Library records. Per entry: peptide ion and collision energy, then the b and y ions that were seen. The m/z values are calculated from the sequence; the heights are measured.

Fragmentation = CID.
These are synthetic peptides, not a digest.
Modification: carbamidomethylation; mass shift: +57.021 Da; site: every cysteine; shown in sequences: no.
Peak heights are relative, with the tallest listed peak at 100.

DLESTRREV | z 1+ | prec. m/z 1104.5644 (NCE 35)
358.161   1 (b3)
403.230   1 (y3)
445.193   1 (b4)
546.241   1 (b5)
559.331   2 (y4)
660.379   2 (y5)
702.342   1 (b6)
747.411   1 (y6)
858.443   5 (b7)
876.453   2 (y7)
987.485   100 (b8)
989.537   2 (y8)

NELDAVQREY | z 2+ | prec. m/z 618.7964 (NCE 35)
182.081   3 (y1)
244.093   37 (b2)
311.124   7 (y2)
347.680   1 (y5^2)
357.177   47 (b3)
383.198   2 (y6^2)
440.712   1 (y7^2)
467.225   76 (y3)
472.204   25 (b4)
497.254   10 (y8^2)
528.259   100 (b9^2)
543.241   25 (b5)
561.775   5 (y9^2)
595.283   85 (y4)
642.309   49 (b6)
694.352   53 (y5)
765.389   44 (y6)
770.368   22 (b7)
880.416   85 (y7)
926.469   46 (b8)
993.500   65 (y8)
1055.512   16 (b9)
1122.543   1 (y9)

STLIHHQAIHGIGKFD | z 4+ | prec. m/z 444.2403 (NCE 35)
134.045   1 (y1)
189.087   4 (b2)
230.462   1 (b6^3)
258.470   1 (y7^3)
281.113   1 (y2)
290.160   1 (y5^2)
296.164   1 (y8^3)
302.171   1 (b3)
318.671   1 (y6^2)
334.522   1 (b9^3)
345.190   1 (b6^2)
362.529   1 (y10^3)
380.209   1 (b10^3)
387.201   2 (y7^2)
399.216   1 (b11^3)
408.216   8 (y11^3)
409.208   1 (y3)
409.219   1 (b7^2)
415.255   1 (b4)
436.911   1 (b12^3)
443.743   1 (y8^2)
453.902   8 (y12^3)
466.230   3 (y4)
479.261   1 (y9^2)
491.597   24 (y13^3)
498.616   1 (b14^3)
501.280   1 (b9^2)
529.291   100 (y14^3)
543.291   2 (y10^2)
547.639   1 (b15^3)
552.314   1 (b5)
562.974   10 (y15^3)
569.809   2 (b10^2)
579.314   1 (y5)
598.320   1 (b11^2)
611.820   4 (y11^2)
636.335   3 (y6)
654.862   1 (b12^2)
683.373   1 (b13^2)
689.373   1 (b6)
747.420   1 (b14^2)
773.394   1 (y7)
793.434   1 (y14^2)
957.515   1 (y9)
1001.553   1 (b9)
1085.574   1 (y10)

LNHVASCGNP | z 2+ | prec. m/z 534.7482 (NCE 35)
228.134   1 (b2)
230.114   2 (y2)
268.153   1 (b5^2)
287.135   3 (y3)
365.193   5 (b3)
391.684   2 (b7^2)
420.195   5 (b8^2)
421.185   2 (y8^2)
447.166   8 (y4)
464.262   9 (b4)
477.217   79 (b9^2)
478.206   34 (y9^2)
605.235   6 (y6)
622.331   9 (b6)
704.303   4 (y7)
782.361   7 (b7)
839.383   6 (b8)
841.362   2 (y8)
953.426   100 (b9)
955.405   5 (y9)

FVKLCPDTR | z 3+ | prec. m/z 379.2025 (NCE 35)
138.587   1 (y2^2)
175.119   1 (y1)
196.100   1 (y3^2)
244.627   28 (y4^2)
244.665   28 (b4^2)
247.144   16 (b2)
276.167   47 (y2)
324.642   44 (y5^2)
324.681   44 (b5^2)
373.207   10 (b6^2)
375.239   1 (b3)
391.194   3 (y3)
430.720   20 (b7^2)
445.232   100 (y7^2)
481.244   1 (b8^2)
488.246   46 (y4)
488.323   46 (b4)
494.766   27 (y8^2)
648.277   12 (y5)
648.354   12 (b5)
761.361   2 (y6)

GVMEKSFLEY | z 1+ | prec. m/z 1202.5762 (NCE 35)
417.180   6 (b4)
424.208   1 (y3)
545.275   10 (b5)
571.276   1 (y4)
632.307   17 (b6)
658.308   5 (y5)
779.376   23 (b7)
786.403   12 (y6)
892.460   57 (b8)
915.446   7 (y7)
1021.502   100 (b9)
1046.486   9 (y8)
1145.555   1 (y9)

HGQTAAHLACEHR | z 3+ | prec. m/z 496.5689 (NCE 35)
175.119   13 (y1)
195.088   10 (b2)
221.114   1 (y3^2)
248.119   1 (b5^2)
301.129   2 (y4^2)
312.178   43 (y2)
323.146   2 (b3)
352.167   100 (b7^2)
393.190   23 (y6^2)
408.709   36 (b8^2)
424.194   5 (b4)
441.220   8 (y3)
444.228   34 (b9^2)
461.719   46 (y7^2)
524.243   11 (b10^2)
532.756   7 (y9^2)
566.268   40 (b6)
583.280   12 (y10^2)
588.764   57 (b11^2)
601.251   28 (y4)
647.309   16 (y11^2)
657.294   16 (b12^2)
672.288   90 (y5)
675.820   75 (y12^2)
703.327   21 (b7)
785.372   38 (y6)
816.411   3 (b8)
887.448   1 (b9)
922.431   5 (y7)
993.468   1 (y8)
1064.505   1 (y9)
1176.521   2 (b11)

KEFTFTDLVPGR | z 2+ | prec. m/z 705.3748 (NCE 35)
232.140   2 (y2)
258.145   8 (b2)
329.193   100 (y3)
379.214   1 (y7^2)
405.213   14 (b3)
428.262   29 (y4)
435.206   1 (b7^2)
503.272   1 (y9^2)
506.261   9 (b4)
541.282   98 (b9^2)
541.346   98 (y5)
618.319   2 (b11^2)
641.327   1 (y11^2)
653.329   18 (b5)
656.373   36 (y6)
754.377   9 (b6)
757.420   75 (y7)
869.404   55 (b7)
904.489   61 (y8)
982.488   17 (b8)
1005.536   54 (y9)
1081.556   81 (b9)
1152.605   80 (y10)
1178.609   1 (b10)
1235.631   2 (b11)
1281.647   55 (y11)

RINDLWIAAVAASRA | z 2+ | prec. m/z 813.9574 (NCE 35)
246.156   1 (y2)
270.192   3 (b2)
323.188   1 (y7^2)
333.188   2 (y3)
384.235   8 (b3)
404.225   4 (y4)
415.248   2 (y9^2)
456.259   3 (b7^2)
475.262   3 (y5)
491.777   5 (b8^2)
499.262   55 (b4)
508.288   2 (y10^2)
527.296   5 (b9^2)
564.830   4 (y11^2)
574.331   3 (y6)
576.830   3 (b10^2)
612.346   15 (b5)
612.348   15 (b11^2)
622.343   3 (y12^2)
645.368   6 (y7)
647.867   7 (b12^2)
679.365   9 (y13^2)
691.383   6 (b13^2)
716.405   10 (y8)
735.907   4 (y14^2)
769.434   100 (b14^2)
798.426   12 (b6)
829.489   4 (y9)
911.510   6 (b7)
982.547   8 (b8)
1015.568   9 (y10)
1053.584   7 (b9)
1128.652   72 (y11)
1152.652   7 (b10)
1223.690   4 (b11)
1243.679   3 (y12)
1294.727   3 (b12)
1357.722   3 (y13)
1381.759   1 (b13)
1470.806   4 (y14)
1537.860   1 (b14)

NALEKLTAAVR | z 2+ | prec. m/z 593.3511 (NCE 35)
175.119   3 (y1)
186.087   6 (b2)
259.158   1 (y5^2)
274.187   4 (y2)
278.658   1 (b5^2)
299.171   31 (b3)
335.200   1 (b6^2)
345.224   9 (y3)
379.748   11 (y7^2)
416.262   21 (y4)
421.243   1 (b8^2)
428.214   18 (b4)
444.269   5 (y8^2)
456.761   1 (b9^2)
500.811   61 (y9^2)
506.295   1 (b10^2)
517.309   70 (y5)
536.330   17 (y10^2)
556.309   5 (b5)
630.393   100 (y6)
669.393   21 (b6)
758.488   81 (y7)
770.441   6 (b7)
841.478   4 (b8)
887.531   79 (y8)
912.515   4 (b9)
1000.615   18 (y9)
1011.583   6 (b10)
1071.652   1 (y10)

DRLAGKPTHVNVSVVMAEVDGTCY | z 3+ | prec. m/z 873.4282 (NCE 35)
257.143   1 (b5^2)
272.135   1 (b2)
321.190   2 (b6^2)
342.112   16 (y2)
385.219   4 (b3)
420.240   2 (b8^2)
443.159   3 (y3)
456.257   3 (b4)
488.770   6 (b9^2)
500.181   6 (y4)
513.278   4 (b5)
538.304   9 (b10^2)
595.325   6 (b11^2)
615.208   9 (y5)
641.373   8 (b6)
644.860   26 (b12^2)
688.376   16 (b13^2)
714.276   18 (y6)
737.910   34 (b14^2)
738.426   29 (b7)
787.444   40 (b15^2)
839.473   13 (b8)
843.319   32 (y7)
852.964   69 (b16^2)
888.483   48 (b17^2)
890.406   5 (y16^2)
914.356   15 (y8)
953.004   81 (b18^2)
976.532   10 (b9)
989.456   6 (y18^2)
1002.538   100 (b19^2)
1045.396   18 (y9)
1053.503   7 (y19^2)
1060.052   72 (b20^2)
1075.601   5 (b10)
1088.563   33 (b21^2)
1117.533   18 (y21^2)
1139.086   89 (b22^2)
1144.465   12 (y10)
1189.644   3 (b11)
1219.102   9 (b23^2)
1243.533   2 (y11)
1288.712   2 (b12)
1330.565   4 (y12)
1429.634   1 (y13)
1474.812   1 (b14)
1543.677   2 (y14)
1704.921   1 (b16)
1880.852   1 (y17)

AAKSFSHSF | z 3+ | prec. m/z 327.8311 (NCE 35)
136.092   1 (b3^2)
143.081   7 (b2)
166.086   11 (y1)
179.608   1 (b4^2)
239.108   28 (y4^2)
253.118   11 (y2)
253.142   11 (b5^2)
271.176   1 (b3)
296.658   1 (b6^2)
356.158   2 (y6^2)
358.208   1 (b4)
365.188   8 (b7^2)
390.177   2 (y3)
408.704   31 (b8^2)
420.206   50 (y7^2)
455.725   100 (y8^2)
477.209   11 (y4)
505.277   1 (b5)
592.309   1 (b6)
624.278   1 (y5)
711.310   1 (y6)

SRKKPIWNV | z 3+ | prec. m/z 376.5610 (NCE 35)
118.086   5 (y1)
232.129   1 (y2)
244.140   1 (b2)
250.669   1 (b4^2)
299.195   1 (b5^2)
355.737   45 (b6^2)
372.235   1 (b3)
378.724   1 (y6^2)
418.208   1 (y3)
442.771   1 (y7^2)
448.777   10 (b7^2)
500.330   1 (b4)
505.798   100 (b8^2)
520.822   1 (y8^2)
531.293   1 (y4)
597.383   1 (b5)
628.345   1 (y5)
710.467   1 (b6)
896.547   1 (b7)

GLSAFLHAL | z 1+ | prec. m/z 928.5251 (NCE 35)
329.182   1 (b4)
340.198   14 (y3)
453.282   6 (y4)
476.250   2 (b5)
589.334   3 (b6)
600.350   4 (y5)
671.388   3 (y6)
726.393   61 (b7)
758.420   7 (y7)
797.430   100 (b8)
871.504   1 (y8)